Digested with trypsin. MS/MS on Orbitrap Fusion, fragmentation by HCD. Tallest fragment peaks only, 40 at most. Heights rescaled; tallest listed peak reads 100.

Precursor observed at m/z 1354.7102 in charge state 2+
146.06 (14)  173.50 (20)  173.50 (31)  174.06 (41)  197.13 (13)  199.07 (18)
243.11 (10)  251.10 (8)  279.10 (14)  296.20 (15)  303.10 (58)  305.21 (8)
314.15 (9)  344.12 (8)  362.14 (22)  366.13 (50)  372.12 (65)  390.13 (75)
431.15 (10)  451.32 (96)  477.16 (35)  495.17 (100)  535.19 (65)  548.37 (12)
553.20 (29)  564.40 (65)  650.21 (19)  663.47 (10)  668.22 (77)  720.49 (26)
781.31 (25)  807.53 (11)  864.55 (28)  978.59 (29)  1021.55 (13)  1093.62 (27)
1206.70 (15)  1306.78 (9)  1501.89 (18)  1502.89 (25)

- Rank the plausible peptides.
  {"(+42.01)-MESYDIIANQPVVIDNGSGVIK(+304.21)": "very strong, 99%"}

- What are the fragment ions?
  146.06 -> a1 | 174.06 -> b1 | 197.13 -> int PV | 243.11 -> int NQ | 251.10 -> int SY | 279.10 -> int YD | 296.20 -> int PVV | 303.10 -> b2 | 305.21 -> whole tag | 314.15 -> int ANQ | 362.14 -> a3 | 366.13 -> int SYD | 372.12 -> b3-H2O | 390.13 -> b3 | 451.32 -> y1 | 495.17 -> int ESYD | 535.19 -> b4-H2O | 553.20 -> b4 | 564.40 -> y2 | 650.21 -> b5-H2O | 663.47 -> y3 | 668.22 -> b5 | 720.49 -> y4 | 781.31 -> b6 | 807.53 -> y5 | 864.55 -> y6 | 978.59 -> y7 | 1093.62 -> y8 | 1206.70 -> y9 | 1501.89 -> y12 | 1502.89 -> y12 M+1

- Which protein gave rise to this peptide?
  Beta-centractin (Actr1b, B2RYJ7), residues 1 to 22; the same sequence is also encoded elsewhere (other genes: 1).

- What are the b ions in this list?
  b1, b2, b3, b4, b5 and b6.

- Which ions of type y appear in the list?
  y1, y2, y3, y4, y5, y6, y7, y8, y9 and y12.

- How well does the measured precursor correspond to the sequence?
  The expected m/z is 1354.7104, making the error -0.2 ppm.